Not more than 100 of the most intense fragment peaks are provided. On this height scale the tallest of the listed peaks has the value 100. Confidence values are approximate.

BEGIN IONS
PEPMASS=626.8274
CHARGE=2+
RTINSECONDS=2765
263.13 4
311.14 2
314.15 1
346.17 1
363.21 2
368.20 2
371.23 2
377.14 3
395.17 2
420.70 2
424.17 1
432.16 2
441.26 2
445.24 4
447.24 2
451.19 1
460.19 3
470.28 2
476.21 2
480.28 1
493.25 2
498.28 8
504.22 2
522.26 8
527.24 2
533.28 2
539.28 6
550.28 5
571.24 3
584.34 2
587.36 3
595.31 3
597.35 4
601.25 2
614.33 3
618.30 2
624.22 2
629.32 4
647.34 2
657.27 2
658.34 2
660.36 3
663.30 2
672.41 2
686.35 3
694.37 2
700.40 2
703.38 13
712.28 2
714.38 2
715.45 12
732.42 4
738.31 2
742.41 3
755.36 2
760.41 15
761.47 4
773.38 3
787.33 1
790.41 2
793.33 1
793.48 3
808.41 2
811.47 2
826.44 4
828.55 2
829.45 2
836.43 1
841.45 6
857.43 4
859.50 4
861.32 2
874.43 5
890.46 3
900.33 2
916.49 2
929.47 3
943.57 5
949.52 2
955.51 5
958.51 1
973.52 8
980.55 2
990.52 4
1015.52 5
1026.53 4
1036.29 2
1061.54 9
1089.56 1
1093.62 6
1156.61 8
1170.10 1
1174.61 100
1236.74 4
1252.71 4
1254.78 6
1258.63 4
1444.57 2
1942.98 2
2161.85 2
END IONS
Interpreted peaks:
b2 263.13
y3-17 377.14
b4-18 445.24
y4-17 476.21
y4 493.25
b5 550.28
precursor-17^2 618.30
b6-18 629.32
b6 647.34
y6-17 686.35
y6 703.38
a7 732.42
b7-18 742.41
b7 760.41
y7-17 773.38
y7 790.41
b8-18 841.45
b8 859.50
y8-17 874.43
b9-18 955.51
b9 973.52
y9 990.52
Rank 1: VYVTSPLVNNF
Reliability: 99%
Bond coverage: 7 of 10 | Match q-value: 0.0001 | Source protein: Vacuolar protein sorting-associated protein 37A (VPS37A, Q8NEZ2) | Position in protein: 96-106 | Taxon: Homo sapiens | Measured neutral mass: 1251.640 Da

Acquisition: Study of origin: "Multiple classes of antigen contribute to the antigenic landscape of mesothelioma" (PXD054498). The analysed material came from Homo sapiens. Sample details: material: pleural effusion cells; clinical group: epithelioid malignant pleural mesothelioma; extract: HLA class I peptides (W6/32 immunoprecipitation). Take into account that no protease digestion was applied to these peptides. Acquisition instrument: Bruker Daltonics timsTOF series.